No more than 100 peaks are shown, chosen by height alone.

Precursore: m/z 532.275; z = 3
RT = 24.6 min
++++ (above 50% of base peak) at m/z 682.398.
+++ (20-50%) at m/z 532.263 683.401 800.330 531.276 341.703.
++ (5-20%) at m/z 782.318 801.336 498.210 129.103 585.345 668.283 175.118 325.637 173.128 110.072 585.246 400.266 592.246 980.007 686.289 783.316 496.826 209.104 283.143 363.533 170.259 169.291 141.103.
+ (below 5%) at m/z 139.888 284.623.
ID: HAMGTSTNIPANPKR 99%
Modified residues: none
Intensity explained: 67%
Bonds covered: 9 of 14
Protein: Iron(III) dicitrate transporter binding lipoprotein (BATR1942_01785, A0ABN3Z772)
Protein's organism: Bacillus atrophaeus
Residues whose order the peaks leave open: H1-A2, M3-T5, A11-N12, P13-K14
Peak annotations:
* 175.118 = y1
* 400.266 = y3
* 585.345 = y5
* 682.398 = y6
* 341.703 = y6^2
* 209.104 = b2
* 498.210 = b5
* 585.246 = b6
* 686.289 = b7
* 800.330 = b8
* 668.283 = b7-H2O
* 782.318 = b8-H2O
* 110.072 = H immonium
* 683.401 = y6 iso1
* 783.316 = b8-H2O iso1
* 801.336 = b8 iso1

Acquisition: The sample comes from Bacillus atrophaeus ATCC 9372. Recorded for this sample: strain: ATCC 9372; material: spores; extract: SDS-PAGE single band, trypsin digest. Digested with trypsin. The experiment used Q Exactive HF as its mass spectrometer.